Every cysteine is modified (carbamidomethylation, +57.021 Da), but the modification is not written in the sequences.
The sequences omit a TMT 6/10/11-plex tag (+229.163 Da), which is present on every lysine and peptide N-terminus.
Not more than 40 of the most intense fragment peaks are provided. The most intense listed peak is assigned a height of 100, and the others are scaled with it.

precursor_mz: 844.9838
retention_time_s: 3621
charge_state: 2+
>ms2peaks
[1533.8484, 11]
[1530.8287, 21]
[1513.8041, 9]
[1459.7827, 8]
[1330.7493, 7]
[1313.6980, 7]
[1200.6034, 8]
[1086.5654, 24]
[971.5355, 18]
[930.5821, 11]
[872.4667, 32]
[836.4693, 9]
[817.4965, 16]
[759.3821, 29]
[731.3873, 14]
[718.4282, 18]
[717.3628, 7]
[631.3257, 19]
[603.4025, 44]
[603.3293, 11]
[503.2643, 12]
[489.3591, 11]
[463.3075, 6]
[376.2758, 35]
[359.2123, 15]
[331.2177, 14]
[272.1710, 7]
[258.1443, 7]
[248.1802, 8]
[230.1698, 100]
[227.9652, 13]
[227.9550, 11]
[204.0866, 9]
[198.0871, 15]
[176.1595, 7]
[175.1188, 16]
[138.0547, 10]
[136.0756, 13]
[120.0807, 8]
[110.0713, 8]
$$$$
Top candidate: ESGQQLVDNLK
Match confidence: confident
Also possible: -
Elemental formula: C67[13C]8H127N17[15N]2O24 | Intensity explained: 70% | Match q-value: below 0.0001 | Measured neutral mass: 1687.953 Da | Order not fixed by the main ion series: S2-G3
Labelled peaks:
m/z 230.17: tag ion
m/z 603.40: y3
m/z 376.28: y1
m/z 872.47: b6
m/z 759.38: b5
m/z 1086.57: b8
m/z 631.33: b4
m/z 971.54: b7
m/z 718.43: y4
m/z 817.50: y5
m/z 359.21: b1
m/z 731.39: a5
m/z 331.22: a1
m/z 503.26: b3
m/z 489.36: y2
m/z 930.58: y6
m/z 603.33: a4
m/z 836.47: p-NH3++
m/z 1200.60: b9
m/z 1313.70: b10
m/z 1330.75: y10

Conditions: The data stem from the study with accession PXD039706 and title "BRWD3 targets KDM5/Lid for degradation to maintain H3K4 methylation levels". The sample under study is from Drosophila melanogaster. The sample: material: embryos; time: 18-24 h after egg laying; extract: anti-HA immunoprecipitation; mixed conditions: BRWD3-HA IP and Oregon-R control IP, 3 replicates each. Digestion was done with trypsin. Tandem mass spectra were obtained on Orbitrap Fusion by means of HCD fragmentation.